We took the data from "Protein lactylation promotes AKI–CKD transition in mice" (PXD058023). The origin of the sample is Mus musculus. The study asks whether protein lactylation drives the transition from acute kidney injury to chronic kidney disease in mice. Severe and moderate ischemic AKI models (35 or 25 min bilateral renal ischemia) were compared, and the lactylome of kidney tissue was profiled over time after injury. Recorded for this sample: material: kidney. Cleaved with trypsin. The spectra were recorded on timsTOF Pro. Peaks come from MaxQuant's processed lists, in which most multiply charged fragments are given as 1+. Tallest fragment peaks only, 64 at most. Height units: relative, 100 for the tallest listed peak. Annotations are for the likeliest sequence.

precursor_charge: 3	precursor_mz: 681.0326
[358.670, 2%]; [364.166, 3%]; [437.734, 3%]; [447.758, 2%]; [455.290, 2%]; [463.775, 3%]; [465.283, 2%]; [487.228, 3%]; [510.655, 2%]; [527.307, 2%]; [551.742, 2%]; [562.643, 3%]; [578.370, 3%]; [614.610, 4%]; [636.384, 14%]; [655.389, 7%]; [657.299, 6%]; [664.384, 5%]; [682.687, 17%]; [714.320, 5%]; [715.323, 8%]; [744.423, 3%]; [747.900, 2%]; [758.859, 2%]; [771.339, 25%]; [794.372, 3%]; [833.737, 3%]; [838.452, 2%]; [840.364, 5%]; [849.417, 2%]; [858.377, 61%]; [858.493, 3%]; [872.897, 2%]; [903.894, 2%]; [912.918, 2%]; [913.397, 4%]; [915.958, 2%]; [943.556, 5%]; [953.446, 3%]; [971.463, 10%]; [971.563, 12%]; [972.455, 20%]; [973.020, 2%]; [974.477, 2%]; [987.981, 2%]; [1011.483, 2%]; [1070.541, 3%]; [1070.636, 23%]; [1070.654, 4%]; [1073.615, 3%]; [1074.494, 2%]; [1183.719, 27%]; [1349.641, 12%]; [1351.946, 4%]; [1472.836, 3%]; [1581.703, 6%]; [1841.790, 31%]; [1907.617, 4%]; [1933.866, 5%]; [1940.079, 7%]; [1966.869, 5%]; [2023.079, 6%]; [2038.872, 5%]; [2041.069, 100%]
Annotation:
ion	m/z
y5	657.30
y6	714.32
y7	771.34
y8	858.38
y9	971.46
y10	1070.54
b6	858.49
b7	971.56
b8	1070.64
b9	1183.72
b11^2	664.38
y8-H2O	840.36
y9-H2O	953.45
y13-NH3^2	747.90
b8-NH3^2	527.31
b11-H2O^2	655.39
Possible sequences: {"RPLYK[hydroxyisobutyryl]NIVLSGGSTM[Oxidation]FR": "40%"}
Precursor neutral mass: 2040.076 Da